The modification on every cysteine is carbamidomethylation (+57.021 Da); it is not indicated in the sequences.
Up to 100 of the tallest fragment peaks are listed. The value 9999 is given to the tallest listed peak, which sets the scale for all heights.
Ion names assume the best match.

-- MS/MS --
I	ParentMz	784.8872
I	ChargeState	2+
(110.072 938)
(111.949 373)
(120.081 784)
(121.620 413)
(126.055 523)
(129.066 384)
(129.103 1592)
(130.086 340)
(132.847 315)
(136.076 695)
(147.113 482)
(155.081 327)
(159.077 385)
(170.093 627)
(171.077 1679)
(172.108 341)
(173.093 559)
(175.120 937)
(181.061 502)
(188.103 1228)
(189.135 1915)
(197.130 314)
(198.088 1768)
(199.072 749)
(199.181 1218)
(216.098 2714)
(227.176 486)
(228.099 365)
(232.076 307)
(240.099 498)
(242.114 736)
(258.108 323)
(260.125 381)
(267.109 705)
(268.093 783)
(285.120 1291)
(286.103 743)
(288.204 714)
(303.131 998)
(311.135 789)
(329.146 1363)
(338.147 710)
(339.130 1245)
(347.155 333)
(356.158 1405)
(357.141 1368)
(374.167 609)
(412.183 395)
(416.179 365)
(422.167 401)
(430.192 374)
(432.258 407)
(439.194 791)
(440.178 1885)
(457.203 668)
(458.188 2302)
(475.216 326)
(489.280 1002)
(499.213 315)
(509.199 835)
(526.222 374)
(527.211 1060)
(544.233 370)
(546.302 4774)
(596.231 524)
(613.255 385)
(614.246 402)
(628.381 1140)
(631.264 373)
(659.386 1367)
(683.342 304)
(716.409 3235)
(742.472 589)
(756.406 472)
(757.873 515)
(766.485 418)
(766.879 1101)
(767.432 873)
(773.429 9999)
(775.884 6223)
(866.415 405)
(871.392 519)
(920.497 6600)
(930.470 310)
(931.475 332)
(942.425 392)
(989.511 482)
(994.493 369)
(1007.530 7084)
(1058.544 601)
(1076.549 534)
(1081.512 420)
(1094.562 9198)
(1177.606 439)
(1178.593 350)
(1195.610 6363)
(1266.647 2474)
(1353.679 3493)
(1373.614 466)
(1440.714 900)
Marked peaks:
120.081	F immonium
155.081	int. AT-H2O
159.077	int. SA
172.108	y1-NH3
173.093	int. AT
188.103	a2
189.135	y1
198.088	b2-H2O
199.072	b2-NH3
216.098	b2
242.114	int. SAT-H2O
260.125	int. SAT
285.120	b3-H2O
286.103	b3-NH3
288.204	y2
303.131	b3
347.155	int. SSAT
356.158	b4-H2O
357.141	b4-NH3
374.167	b4
432.258	y4
457.203	b5-H2O
458.188	b5-NH3
475.216	b5
489.280	y5
544.233	b6-H2O
546.302	y6
631.264	b7-H2O
659.386	y7
716.409	y8
756.406	y9-NH3
773.429	y9
775.884	prec-H2O++
920.497	y10
989.511	y11-H2O
1007.530	y11
1076.549	y12-H2O
1094.562	y12
1177.606	y13-H2O
1178.593	y13-NH3
1195.610	y13
1266.647	y14
1353.679	y15
1440.714	y16
Peptide: QSSATSSFGGLGGGSVR[+14.0157] - strong, 90%
Modifications: methylation on R17 | Formula: C64H105N21O25 | Calculated monoisotopic mass: 1567.7590 Da | Precursor mass error: +0.5 ppm | Intensity explained: 71% | From protein: Keratin, type I cytoskeletal 19 (KRT19, P08727) | Protein's organism: Homo sapiens | Observed mass: 1567.760 Da | Residues whose order the peaks leave open: G14-S15

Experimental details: Taxon: Homo sapiens. Sample conditions: material: integrin adhesion complexes from keratinocytes; time: 72 h culture; extract: DTBP-crosslinked integrin adhesion complex isolation, in-gel trypsin digestion. The proteins had been digested by trypsin. Source instrument: Q Exactive HF.